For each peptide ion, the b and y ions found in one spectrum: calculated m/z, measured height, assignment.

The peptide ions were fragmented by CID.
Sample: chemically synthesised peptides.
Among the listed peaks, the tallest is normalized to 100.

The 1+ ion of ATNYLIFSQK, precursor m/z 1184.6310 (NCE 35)
x=362.203 y=14 <y3> / x=450.198 y=12 <b4> / x=509.272 y=100 <y4> / x=563.282 y=25 <b5> / x=622.356 y=73 <y5>
x=676.366 y=23 <b6> / x=735.440 y=37 <y6> / x=823.435 y=25 <b7> / x=898.503 y=23 <y7> / x=910.467 y=20 <b8>
x=1012.546 y=26 <y8> / x=1038.526 y=17 <b9> / x=1113.594 y=6 <y9>

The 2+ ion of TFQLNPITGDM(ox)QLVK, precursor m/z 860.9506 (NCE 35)
x=246.181 y=1 <y2> / x=249.123 y=1 <b2> / x=359.265 y=2 <y3> / x=377.182 y=6 <b3> / x=454.231 y=1 <y8++>
x=487.324 y=1 <y4> / x=490.266 y=6 <b4> / x=559.300 y=4 <y10++> / x=604.309 y=17 <b5> / x=616.321 y=1 <y11++>
x=634.359 y=3 <y5> / x=672.863 y=1 <y12++> / x=701.362 y=1 <b6> / x=736.893 y=10 <y13++> / x=749.386 y=4 <y6>
x=806.408 y=22 <y7> / x=810.427 y=1 <y14++> / x=814.446 y=5 <b7> / x=907.455 y=19 <y8> / x=915.493 y=5 <b8>
x=972.515 y=2 <b9> / x=1020.539 y=4 <y9> / x=1087.542 y=2 <b10> / x=1117.592 y=100 <y10> / x=1231.635 y=25 <y11>
x=1234.577 y=1 <b11> / x=1344.719 y=8 <y12> / x=1362.636 y=1 <b12> / x=1472.778 y=1 <y13> / x=1475.720 y=3 <b13>
x=1574.788 y=7 <b14>

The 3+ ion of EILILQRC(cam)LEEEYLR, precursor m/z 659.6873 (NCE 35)
x=226.137 y=1 <y3++> / x=243.134 y=4 <b2> / x=288.203 y=4 <y2> / x=290.658 y=1 <y4++> / x=355.179 y=2 <y5++>
x=356.218 y=5 <b3> / x=433.777 y=2 <b7++> / x=451.266 y=44 <y3> / x=469.302 y=5 <b4> / x=513.792 y=5 <b8++>
x=556.258 y=5 <y8++> / x=570.334 y=6 <b9++> / x=580.309 y=14 <y4> / x=582.386 y=4 <b5> / x=634.309 y=14 <y9++>
x=634.855 y=34 <b10++> / x=698.338 y=29 <y10++> / x=699.376 y=47 <b11++> / x=709.352 y=27 <y5> / x=710.445 y=13 <b6>
x=754.880 y=100 <y11++> / x=811.422 y=41 <y12++> / x=838.394 y=25 <y6> / x=866.546 y=1 <b7> / x=867.964 y=57 <y13++>
x=901.971 y=3 <b14++> / x=924.506 y=1 <y14++> / x=951.478 y=3 <y7> / x=1026.576 y=1 <b8> / x=1111.509 y=2 <y8>
x=1139.661 y=1 <b9> / x=1267.610 y=1 <y9> / x=1268.703 y=1 <b10> / x=1397.746 y=1 <b11> / x=1508.753 y=1 <y11>
x=1526.788 y=1 <b12>

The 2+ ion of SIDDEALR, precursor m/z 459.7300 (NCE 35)
x=175.119 y=3 <y1> / x=201.123 y=23 <b2> / x=288.203 y=3 <y2> / x=302.158 y=1 <y5++> / x=316.150 y=5 <b3>
x=359.240 y=4 <y3> / x=416.214 y=1 <y7++> / x=431.177 y=2 <b4> / x=488.283 y=3 <y4> / x=560.220 y=2 <b5>
x=603.310 y=8 <y5> / x=631.257 y=1 <b6> / x=718.337 y=100 <y6> / x=744.341 y=2 <b7> / x=831.421 y=1 <y7>

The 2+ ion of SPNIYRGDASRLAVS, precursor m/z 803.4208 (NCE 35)
x=276.155 y=1 <y3> / x=299.135 y=4 <b3> / x=352.208 y=1 <y7++> / x=389.239 y=1 <y4> / x=394.706 y=1 <b7++>
x=412.219 y=4 <b4> / x=438.233 y=4 <y9++> / x=452.220 y=7 <b8++> / x=516.283 y=2 <y10++> / x=531.254 y=1 <b10++>
x=545.341 y=3 <y5> / x=575.282 y=4 <b5> / x=609.305 y=26 <b11++> / x=632.373 y=4 <y6> / x=654.357 y=10 <y12++>
x=665.847 y=6 <b12++> / x=701.365 y=52 <b13++> / x=703.410 y=100 <y7> / x=711.378 y=11 <y13++> / x=731.383 y=9 <b6>
x=750.900 y=79 <b14++> / x=759.905 y=39 <y14++> / x=788.405 y=41 <b7> / x=818.437 y=3 <y8> / x=875.458 y=20 <y9>
x=903.432 y=96 <b8> / x=974.469 y=5 <b9> / x=1031.559 y=1 <y10> / x=1061.501 y=3 <b10> / x=1194.623 y=1 <y11>
x=1217.602 y=1 <b11> / x=1307.707 y=1 <y12> / x=1401.723 y=1 <b13> / x=1500.792 y=1 <b14> / x=1518.802 y=1 <y14>

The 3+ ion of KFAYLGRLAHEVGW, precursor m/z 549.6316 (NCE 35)
x=205.097 y=15 <y1> / x=262.119 y=33 <y2> / x=276.171 y=2 <b2> / x=312.181 y=1 <b5++> / x=347.208 y=1 <b3>
x=361.187 y=7 <y3> / x=406.208 y=1 <y7++> / x=418.742 y=1 <b7++> / x=484.259 y=1 <y8++> / x=490.230 y=5 <y4>
x=510.803 y=6 <b9++> / x=512.770 y=2 <y9++> / x=569.312 y=3 <y10++> / x=579.333 y=29 <b10++> / x=623.355 y=1 <b5>
x=627.289 y=10 <y5> / x=643.854 y=41 <b11++> / x=650.844 y=11 <y11++> / x=686.362 y=35 <y12++> / x=693.388 y=72 <b12++>
x=698.326 y=1 <y6> / x=721.899 y=93 <b13++> / x=759.896 y=100 <y13++> / x=811.410 y=2 <y7> / x=836.478 y=1 <b7>
x=949.562 y=1 <b8> / x=967.511 y=1 <y8> / x=1020.599 y=1 <b9> / x=1024.532 y=2 <y9> / x=1137.616 y=1 <y10>
x=1286.700 y=1 <b11> / x=1300.680 y=1 <y11>

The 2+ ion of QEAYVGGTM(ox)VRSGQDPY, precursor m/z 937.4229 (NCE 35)
x=279.134 y=14 <y2> / x=329.146 y=6 <b3> / x=394.161 y=10 <y3> / x=461.225 y=1 <y8++> / x=492.209 y=6 <b4>
x=522.219 y=1 <y4> / x=579.241 y=2 <y5> / x=585.266 y=1 <y10++> / x=591.277 y=11 <b5> / x=642.288 y=3 <y12++>
x=648.299 y=3 <b6> / x=648.306 y=3 <b12++> / x=666.273 y=10 <y6> / x=676.817 y=1 <b13++> / x=691.822 y=13 <y13++>
x=705.320 y=1 <b7> / x=740.846 y=2 <b14++> / x=773.354 y=8 <y14++> / x=798.360 y=43 <b15++> / x=806.368 y=3 <b8>
x=808.872 y=11 <y15++> / x=822.374 y=45 <y7> / x=846.886 y=9 <b16++> / x=873.394 y=2 <y16++> / x=921.442 y=14 <y8>
x=953.403 y=2 <b9> / x=1052.472 y=8 <b10> / x=1068.478 y=13 <y9> / x=1169.526 y=9 <y10> / x=1208.573 y=12 <b11>
x=1226.547 y=22 <y11> / x=1283.568 y=100 <y12> / x=1295.605 y=3 <b12> / x=1352.626 y=2 <b13> / x=1382.637 y=24 <y13>
x=1480.685 y=7 <b14> / x=1545.700 y=8 <y14> / x=1595.712 y=24 <b15> / x=1616.737 y=5 <y15>

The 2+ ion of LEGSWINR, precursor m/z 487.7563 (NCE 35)
x=175.119 y=2 <y1> / x=243.134 y=30 <b2> / x=289.162 y=10 <y2> / x=294.666 y=1 <y4++> / x=300.155 y=4 <b3>
x=338.182 y=1 <y5++> / x=366.693 y=1 <y6++> / x=387.187 y=4 <b4> / x=402.246 y=17 <y3> / x=431.214 y=2 <y7++>
x=573.267 y=5 <b5> / x=588.325 y=14 <y4> / x=675.357 y=5 <y5> / x=686.351 y=4 <b6> / x=732.379 y=100 <y6>
x=800.394 y=2 <b7> / x=861.421 y=7 <y7>

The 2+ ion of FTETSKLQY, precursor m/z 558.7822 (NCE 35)
x=182.081 y=25 <y1> / x=249.123 y=45 <b2> / x=276.163 y=1 <y4++> / x=310.140 y=9 <y2> / x=370.203 y=1 <y6++>
x=378.166 y=9 <b3> / x=404.216 y=1 <b7++> / x=423.224 y=9 <y3> / x=434.724 y=4 <y7++> / x=468.245 y=52 <b8++>
x=479.214 y=15 <b4> / x=485.248 y=5 <y8++> / x=551.319 y=13 <y4> / x=566.246 y=4 <b5> / x=638.351 y=34 <y5>
x=694.341 y=8 <b6> / x=739.398 y=55 <y6> / x=807.425 y=22 <b7> / x=868.441 y=100 <y7> / x=935.483 y=68 <b8>
x=969.489 y=7 <y8>

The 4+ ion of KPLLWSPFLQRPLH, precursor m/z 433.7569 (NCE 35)
x=170.123 y=1 <b3++> / x=183.610 y=1 <y3++> / x=217.463 y=1 <y5+++> / x=226.665 y=3 <b4++> / x=261.661 y=1 <y4++>
x=319.705 y=12 <b5++> / x=325.690 y=1 <y5++> / x=336.531 y=1 <y8+++> / x=339.239 y=4 <b3> / x=366.214 y=37 <y3>
x=382.232 y=4 <y6++> / x=411.747 y=2 <b7++> / x=427.568 y=1 <y10+++> / x=452.323 y=17 <b4> / x=456.271 y=13 <b11+++>
x=465.263 y=1 <y11+++> / x=485.281 y=1 <b8++> / x=488.622 y=1 <b12+++> / x=504.293 y=100 <y8++> / x=522.315 y=1 <y4>
x=526.317 y=1 <b13+++> / x=541.823 y=1 <b9++> / x=547.809 y=45 <y9++> / x=638.402 y=11 <b5> / x=640.849 y=7 <y10++>
x=650.373 y=1 <y5> / x=697.391 y=1 <y11++> / x=725.434 y=17 <b6> / x=732.430 y=1 <b12++> / x=763.457 y=1 <y6>
x=802.459 y=1 <y13++> / x=822.487 y=1 <b7> / x=910.526 y=1 <y7> / x=1007.578 y=1 <y8>

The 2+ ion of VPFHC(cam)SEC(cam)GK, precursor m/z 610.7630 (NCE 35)
x=197.128 y=2 <b2> / x=204.134 y=1 <y2> / x=290.623 y=1 <y5++> / x=321.147 y=1 <b5++> / x=344.197 y=3 <b3>
x=364.165 y=9 <y3> / x=370.639 y=1 <y6++> / x=439.168 y=13 <y7++> / x=481.256 y=6 <b4> / x=493.208 y=1 <y4>
x=509.199 y=1 <b8++> / x=512.702 y=26 <y8++> / x=537.710 y=1 <b9++> / x=561.229 y=100 <y9++> / x=580.240 y=9 <y5>
x=641.286 y=2 <b5> / x=728.318 y=1 <b6> / x=740.270 y=25 <y6> / x=857.361 y=8 <b7> / x=877.329 y=23 <y7>
x=1017.392 y=4 <b8> / x=1024.397 y=15 <y8> / x=1074.413 y=4 <b9> / x=1121.450 y=2 <y9>

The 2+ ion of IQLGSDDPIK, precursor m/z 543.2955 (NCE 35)
x=242.150 y=36 <b2> / x=260.197 y=1 <y2> / x=294.155 y=1 <y5++> / x=337.671 y=1 <y6++> / x=355.234 y=13 <b3>
x=357.250 y=9 <y3> / x=412.255 y=1 <b4> / x=422.724 y=1 <y8++> / x=472.277 y=3 <y4> / x=486.753 y=6 <y9++>
x=499.287 y=1 <b5> / x=587.304 y=2 <y5> / x=614.314 y=2 <b6> / x=674.336 y=4 <y6> / x=729.341 y=7 <b7>
x=731.357 y=35 <y7> / x=826.394 y=1 <b8> / x=844.441 y=100 <y8> / x=939.478 y=2 <b9> / x=972.500 y=1 <y9>